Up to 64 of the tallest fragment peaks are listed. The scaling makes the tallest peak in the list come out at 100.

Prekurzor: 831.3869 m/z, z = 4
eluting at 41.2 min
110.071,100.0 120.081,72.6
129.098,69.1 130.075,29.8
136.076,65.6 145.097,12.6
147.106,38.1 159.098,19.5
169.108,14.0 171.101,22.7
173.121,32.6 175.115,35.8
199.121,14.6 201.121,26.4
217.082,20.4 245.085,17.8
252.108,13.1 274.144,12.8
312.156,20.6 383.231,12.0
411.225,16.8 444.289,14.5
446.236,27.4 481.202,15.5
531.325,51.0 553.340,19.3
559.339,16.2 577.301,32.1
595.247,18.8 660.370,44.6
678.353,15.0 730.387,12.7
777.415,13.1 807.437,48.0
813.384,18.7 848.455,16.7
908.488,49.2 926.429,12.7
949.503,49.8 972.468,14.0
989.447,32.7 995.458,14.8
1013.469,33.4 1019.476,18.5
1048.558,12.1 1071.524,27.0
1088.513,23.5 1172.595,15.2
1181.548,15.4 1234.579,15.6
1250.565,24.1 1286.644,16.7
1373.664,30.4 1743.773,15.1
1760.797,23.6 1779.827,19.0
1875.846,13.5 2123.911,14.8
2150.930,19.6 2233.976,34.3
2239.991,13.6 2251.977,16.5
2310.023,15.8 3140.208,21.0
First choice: LGVAAFHN[+0.9840]DSPASEEQGTHSNTYTFESGIVR [0.80] or another sequence or form [0.20]
Neutral mass: 3321.518 Da
Annotated peaks:
110.071,100.0[H immonium] 120.081,72.6[F immonium]
129.098,69.1[?] 130.075,29.8[?]
136.076,65.6[Y immonium] 145.097,12.6[?]
147.106,38.1[?] 159.098,19.5[?]
169.108,14.0[?] 171.101,22.7[?]
173.121,32.6[?] 175.115,35.8[?]
199.121,14.6[?] 201.121,26.4[?]
217.082,20.4[internal SE] 245.085,17.8[?]
252.108,13.1[?] 274.144,12.8[?]
312.156,20.6[?] 383.231,12.0[?]
411.225,16.8[?] 444.289,14.5[y(4)]
446.236,27.4[y(8)-17(2+)] 481.202,15.5[?]
531.325,51.0[y(5)] 553.340,19.3[?]
559.339,16.2[?] 577.301,32.1[?]
595.247,18.8[?] 660.370,44.6[y(6)]
678.353,15.0[?] 730.387,12.7[?]
777.415,13.1[?] 807.437,48.0[y(7)]
813.384,18.7[?] 848.455,16.7[?]
908.488,49.2[y(8)] 926.429,12.7[b(9)]
949.503,49.8[?] 972.468,14.0[?]
989.447,32.7[?] 995.458,14.8[b(10)-18]
1013.469,33.4[b(10)] 1019.476,18.5[y(18)-17(2+)]
1048.558,12.1[?] 1071.524,27.0[?]
1088.513,23.5[?] 1172.595,15.2[y(10)]
1181.548,15.4[b(12)] 1234.579,15.6[?]
1250.565,24.1[b(13)-18] 1286.644,16.7[y(11)]
1373.664,30.4[y(12)] 1743.773,15.1[?]
1760.797,23.6[?] 1779.827,19.0[y(16)-17]
1875.846,13.5[?] 2123.911,14.8[?]
2150.930,19.6[b(21)] 2233.976,34.3[b(22)-18]
2239.991,13.6[?] 2251.977,16.5[b(22)]
2310.023,15.8[y(21)] 3140.208,21.0[?]

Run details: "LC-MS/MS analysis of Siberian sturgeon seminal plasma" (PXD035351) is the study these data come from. This sample is of Acipenser baerii origin. The sample: material: seminal plasma; treatment: LH-RH injection. The digest was prepared with trypsin. Recorded on Orbitrap Exploris 480.